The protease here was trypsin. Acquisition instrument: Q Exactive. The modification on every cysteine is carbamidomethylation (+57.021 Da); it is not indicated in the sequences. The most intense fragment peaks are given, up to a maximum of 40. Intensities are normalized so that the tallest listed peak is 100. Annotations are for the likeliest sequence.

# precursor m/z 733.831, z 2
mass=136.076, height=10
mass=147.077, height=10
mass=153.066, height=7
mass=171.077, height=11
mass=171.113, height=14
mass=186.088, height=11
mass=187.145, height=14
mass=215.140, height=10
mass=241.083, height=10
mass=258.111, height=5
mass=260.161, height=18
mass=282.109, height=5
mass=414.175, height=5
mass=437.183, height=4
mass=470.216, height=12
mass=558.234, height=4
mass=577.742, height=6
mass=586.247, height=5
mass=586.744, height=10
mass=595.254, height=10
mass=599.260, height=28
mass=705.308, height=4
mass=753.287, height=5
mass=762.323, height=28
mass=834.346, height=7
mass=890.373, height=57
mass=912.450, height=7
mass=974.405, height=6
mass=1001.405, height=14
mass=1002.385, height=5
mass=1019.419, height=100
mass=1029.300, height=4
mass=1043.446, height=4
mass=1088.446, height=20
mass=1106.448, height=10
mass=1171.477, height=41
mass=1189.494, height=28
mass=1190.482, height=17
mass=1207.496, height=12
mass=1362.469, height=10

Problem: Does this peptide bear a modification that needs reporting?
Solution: No, nothing to report.

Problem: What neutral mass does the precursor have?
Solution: The expression (m/z − 1.00728) × 2 evaluates to 1465.647 Da.

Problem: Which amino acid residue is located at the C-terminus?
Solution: Alanine, symbol A.

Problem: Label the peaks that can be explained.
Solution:
136.076	imm. Y
147.077	y(2)
171.113	internal IG
186.088	b(2)
187.145	internal TI-CO
215.140	internal TI
258.111	internal QE
260.161	y(3)
414.175	internal FHE
437.183	b(7)-NH3^2
470.216	b(4)
558.234	internal HEYQ
595.254	b(10)-H2O^2
599.260	b(5)
705.308	y(12)^2
762.323	b(6)
890.373	b(7)
1001.405	b(8)-H2O
1002.385	b(8)-NH3
1019.419	b(8)
1088.446	b(9)-H2O
1106.448	b(9)
1189.494	b(10)-H2O
1190.482	b(10)-NH3
1207.496	b(10)

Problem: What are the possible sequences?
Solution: GQFHEYQESTIGA
Certainty: high, 99%
Not ruled out: none

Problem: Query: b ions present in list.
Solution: b2, b4, b5, b6, b7, b8, b9 and b10.

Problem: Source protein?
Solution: Ras-related protein Rab-5B (RAB5B, P61020, Homo sapiens), residues 43 to 55; number of other genes with the same peptide: 3.

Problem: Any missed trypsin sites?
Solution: No missed cleavages.

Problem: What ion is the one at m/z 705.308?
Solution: The peak at m/z 705.308 is assigned to y(12)^2, which represents the last 12 residues (QFHEYQESTIGA), charge 2+.